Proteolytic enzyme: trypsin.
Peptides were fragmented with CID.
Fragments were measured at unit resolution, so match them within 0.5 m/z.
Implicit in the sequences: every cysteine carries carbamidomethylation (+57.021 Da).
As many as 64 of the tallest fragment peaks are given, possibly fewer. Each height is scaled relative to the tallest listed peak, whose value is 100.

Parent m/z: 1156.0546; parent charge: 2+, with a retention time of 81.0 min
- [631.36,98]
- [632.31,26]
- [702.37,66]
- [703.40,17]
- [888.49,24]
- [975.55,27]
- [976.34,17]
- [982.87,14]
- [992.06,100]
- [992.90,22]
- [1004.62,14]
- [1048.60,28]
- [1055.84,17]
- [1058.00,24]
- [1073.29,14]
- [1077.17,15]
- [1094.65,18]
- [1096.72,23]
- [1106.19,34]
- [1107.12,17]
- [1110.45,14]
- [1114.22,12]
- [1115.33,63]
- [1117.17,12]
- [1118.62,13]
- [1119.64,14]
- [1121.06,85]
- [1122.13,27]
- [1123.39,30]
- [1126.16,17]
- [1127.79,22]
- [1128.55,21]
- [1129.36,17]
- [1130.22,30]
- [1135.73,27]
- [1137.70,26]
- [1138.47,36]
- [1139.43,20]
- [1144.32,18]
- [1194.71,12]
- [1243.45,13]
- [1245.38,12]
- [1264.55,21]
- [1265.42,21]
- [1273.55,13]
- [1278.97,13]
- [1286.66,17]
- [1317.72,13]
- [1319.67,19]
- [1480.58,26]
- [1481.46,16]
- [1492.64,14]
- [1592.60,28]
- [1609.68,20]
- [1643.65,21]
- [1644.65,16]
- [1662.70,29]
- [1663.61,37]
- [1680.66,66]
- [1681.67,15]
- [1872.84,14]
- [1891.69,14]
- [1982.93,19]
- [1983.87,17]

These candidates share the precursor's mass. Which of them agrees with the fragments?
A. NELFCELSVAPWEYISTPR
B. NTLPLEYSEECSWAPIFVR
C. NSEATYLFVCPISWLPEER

The peptide is NTLPLEYSEECSWAPIFVR (B).

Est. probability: 99%
Annotation: 631.36: y5+, 702.37: y6+ +A, 888.49: y7+ +W, 975.55: y8+ +S, 1264.55: y10+ +EC, 1480.58: y12+ +SE, 1643.65: y13+ +Y, 1982.93: y16+ +PLE, 992.06: y16++, 1048.60: y17++ +L, 1609.68: b13+, 1680.66: b14+ +A, 1592.60: b13-NH3+, 1662.70: b14-H2O+, 1663.61: b14-NH3+, 1872.84: b16-H2O+, 632.31: y5+ 13C, 703.40: y6+ 13C, 1265.42: y10+ 13C, 1481.46: y12+ 13C, 1644.65: y13+ 13C, 1681.67: b14+ 13C, 1983.87: y16+ 13C